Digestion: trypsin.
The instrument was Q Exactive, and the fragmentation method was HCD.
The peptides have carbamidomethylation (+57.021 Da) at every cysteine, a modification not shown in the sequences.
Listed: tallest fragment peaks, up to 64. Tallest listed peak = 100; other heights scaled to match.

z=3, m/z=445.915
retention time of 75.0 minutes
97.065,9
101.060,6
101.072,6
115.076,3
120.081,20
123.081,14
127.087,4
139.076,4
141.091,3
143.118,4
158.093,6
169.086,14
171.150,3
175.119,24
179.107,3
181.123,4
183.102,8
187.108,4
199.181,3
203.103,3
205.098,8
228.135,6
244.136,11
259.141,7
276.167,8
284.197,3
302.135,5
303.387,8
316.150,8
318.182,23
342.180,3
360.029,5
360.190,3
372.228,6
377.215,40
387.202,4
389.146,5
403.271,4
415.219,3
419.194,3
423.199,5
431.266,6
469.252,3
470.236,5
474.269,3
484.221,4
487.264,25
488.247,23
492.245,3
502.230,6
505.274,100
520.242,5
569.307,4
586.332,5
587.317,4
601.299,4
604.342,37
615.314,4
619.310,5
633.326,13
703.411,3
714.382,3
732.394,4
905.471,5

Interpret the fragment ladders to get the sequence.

The neutral mass is 1334.723 Da for the 3+ precursor at m/z 445.915.

y series, read from the C-terminus, beginning at water plus a proton (19.018):
y1 175.119: +156.101 = R
y2 276.167: +101.048 = T
y3 377.215: +101.048 = T
y4 505.274: +128.059 = Q
y5 604.342: +99.068 = V
y6 703.411: +99.069 = V
y8 905.471: +202.060 = a gap consistent with A + M, or D + S
From: last y ion; to: whole peptide (MH+); difference: 430.26 = residues not identified by this step

b series, read from the N-terminus, starting from a proton (1.007):
b2 205.098: +204.091 = a gap consistent with F + G
b3 318.182: +113.084 = L/I
b4 431.266: +113.084 = L/I
b6 633.326: +202.060 = a gap consistent with A + M, or D + S
b7 732.394: +99.068 = V

Partial sequence: [gap 204.091]LL[gap 202.060]VVQTTR. L stands for leucine or isoleucine, which have the same mass.

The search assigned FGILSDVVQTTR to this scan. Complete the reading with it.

FG weighs 204.090, for the gap of 204.091.
SD weighs 202.059, for the gap of 202.060.
Peptide mass: 1334.719 Da (calculated).

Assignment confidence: confident
Peak labels:
175.119 → y1
276.167 → y2
377.215 → y3
505.274 → y4
604.342 → y5
703.411 → y6
905.471 → y8
205.098 → b2
318.182 → b3
431.266 → b4
633.326 → b6
732.394 → b7
158.093 → y1-NH3
259.141 → y2-NH3
360.190 → y3-NH3
487.264 → y4-H2O
488.247 → y4-NH3
244.136 → y4-H2O++
586.332 → y5-H2O
587.317 → y5-NH3
615.314 → b6-H2O
714.382 → b7-H2O
403.271 → a4
203.103 → internal-TT
228.135 → internal-VQ
284.197 → internal-GIL
302.135 → internal-SDV
316.150 → internal-LSD
415.219 → internal-LSDV
101.072 → Imm-Q
120.081 → Imm-F